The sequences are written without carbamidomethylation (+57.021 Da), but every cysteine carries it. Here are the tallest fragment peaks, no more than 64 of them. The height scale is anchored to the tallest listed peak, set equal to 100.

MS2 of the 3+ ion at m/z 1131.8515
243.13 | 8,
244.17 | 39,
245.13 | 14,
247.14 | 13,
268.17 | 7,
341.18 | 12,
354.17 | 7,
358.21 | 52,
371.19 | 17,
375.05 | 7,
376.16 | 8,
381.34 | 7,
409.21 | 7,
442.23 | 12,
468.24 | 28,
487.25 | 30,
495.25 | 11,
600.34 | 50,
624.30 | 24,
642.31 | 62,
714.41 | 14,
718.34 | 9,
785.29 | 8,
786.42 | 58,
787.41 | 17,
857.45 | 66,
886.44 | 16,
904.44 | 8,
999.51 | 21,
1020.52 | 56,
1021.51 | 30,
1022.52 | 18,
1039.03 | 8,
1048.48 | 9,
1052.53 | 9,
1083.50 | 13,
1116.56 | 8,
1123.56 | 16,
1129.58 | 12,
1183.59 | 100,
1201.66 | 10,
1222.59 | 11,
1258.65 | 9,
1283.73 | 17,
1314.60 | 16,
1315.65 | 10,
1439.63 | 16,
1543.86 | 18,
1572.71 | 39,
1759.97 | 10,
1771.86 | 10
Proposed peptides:
* SSPVAAEPFLNGTSSNYVEEMYYAWLENPK (fairly confident)
Modified residues: none
Molecular formula: C154H221N35O50S
Theoretical neutral mass: 3392.5547 Da
Precursor error: -6.5 ppm
Explained intensity: 68%
Taxon: Danio rerio
Stretches of unproven order: S1-V4, A6-E7, P8-F9, N11-V18, P29-K30
Peaks accounted for: 244.17 [y2], 358.21 [y3], 487.25 [y4], 600.34 [y5], 786.42 [y6], 857.45 [y7], 1020.52 [y8], 1183.59 [y9], 1314.60 [y10], 1572.71 [y12], 371.19 [b4], 442.23 [b5], 642.31 [b7], 886.44 [b9], 999.51 [b10], 341.18 [y3-17], 495.25 [b6-18], 624.30 [b7-18], 243.13 [int LE], 245.13 [int PF], 268.17 [int PVA], 468.24 [int PVAAE]

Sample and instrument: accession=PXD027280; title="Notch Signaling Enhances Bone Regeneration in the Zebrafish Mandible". The sample was prepared from Danio rerio. Recorded for this sample: material: regenerating mandible tissue. The sample was digested using trypsin. Instrument for these spectra: Q Exactive HF. Note that fragments of known charge are reported as if singly charged.